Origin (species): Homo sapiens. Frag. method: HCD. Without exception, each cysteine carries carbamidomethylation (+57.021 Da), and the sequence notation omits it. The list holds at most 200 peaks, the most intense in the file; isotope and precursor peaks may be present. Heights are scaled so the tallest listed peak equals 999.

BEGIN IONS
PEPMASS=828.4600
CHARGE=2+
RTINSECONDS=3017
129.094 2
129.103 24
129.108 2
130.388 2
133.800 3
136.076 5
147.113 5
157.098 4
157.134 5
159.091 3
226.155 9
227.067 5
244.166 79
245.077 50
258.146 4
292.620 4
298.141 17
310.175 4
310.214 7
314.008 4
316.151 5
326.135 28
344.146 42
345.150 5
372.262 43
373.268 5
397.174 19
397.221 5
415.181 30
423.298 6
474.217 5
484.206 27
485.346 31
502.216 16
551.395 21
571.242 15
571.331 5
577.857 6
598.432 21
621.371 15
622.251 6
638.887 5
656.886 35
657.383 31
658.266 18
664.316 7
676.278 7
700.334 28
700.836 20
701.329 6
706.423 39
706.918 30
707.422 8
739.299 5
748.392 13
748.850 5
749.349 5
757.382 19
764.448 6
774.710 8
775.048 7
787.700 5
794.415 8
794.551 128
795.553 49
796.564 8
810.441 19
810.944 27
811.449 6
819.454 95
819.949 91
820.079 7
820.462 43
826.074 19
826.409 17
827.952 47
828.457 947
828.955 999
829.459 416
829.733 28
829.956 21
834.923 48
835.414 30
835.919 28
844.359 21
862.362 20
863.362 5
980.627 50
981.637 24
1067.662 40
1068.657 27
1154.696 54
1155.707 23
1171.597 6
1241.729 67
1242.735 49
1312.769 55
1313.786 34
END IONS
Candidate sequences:
- Q[Deamidated]DVASSSWPVILKPK | very likely
Elemental formula: C76H122N18O23
Calculated mass: 1654.8930 Da
Matched intensity: 86%
From protein: Signal-transducing adaptor protein 2 (STAP2, Q9UGK3)
Position in protein: 325-339
Assigned peaks: 129.10 (y1-H2O), 147.11 (y1), 159.09 (imm W), 226.16 (y2-H2O), 227.07 (b2-H2O), 244.17 (y2), 245.08 (b2), 258.15 (int VAS), 310.21 (int PVI), 316.15 (a3), 326.14 (b3-H2O), 344.15 (b3), 345.15 (b3 iso1), 372.26 (y3), 373.27 (y3 iso1), 397.17 (b4-H2O), 415.18 (b4), 423.30 (int PVIL), 474.22 (a5), 484.21 (b5-H2O), 485.35 (y4), 502.22 (b5), 551.40 (int PVILK), 571.24 (b6-H2O), 577.86 (y10^2), 598.43 (y5), 621.37 (y11^2), 656.89 (y12^2), 657.38 (y12^2 iso1), 658.27 (b7-H2O), 676.28 (b7), 706.42 (y13^2), 794.55 (y7), 795.55 (y7 iso1), 819.45 (precursor-H2O^2), 819.95 (precursor-H2O^2 iso1), 828.46 (precursor^2), 828.96 (precursor^2 iso1), 829.46 (precursor^2 iso2), 829.96 (precursor^2 iso3), 844.36 (b8-H2O), 862.36 (b8), 863.36 (b8 iso1), 980.63 (y8), 981.64 (y8 iso1), 1067.66 (y9), 1068.66 (y9 iso1), 1154.70 (y10), 1155.71 (y10 iso1), 1241.73 (y11), 1242.74 (y11 iso1), 1312.77 (y12)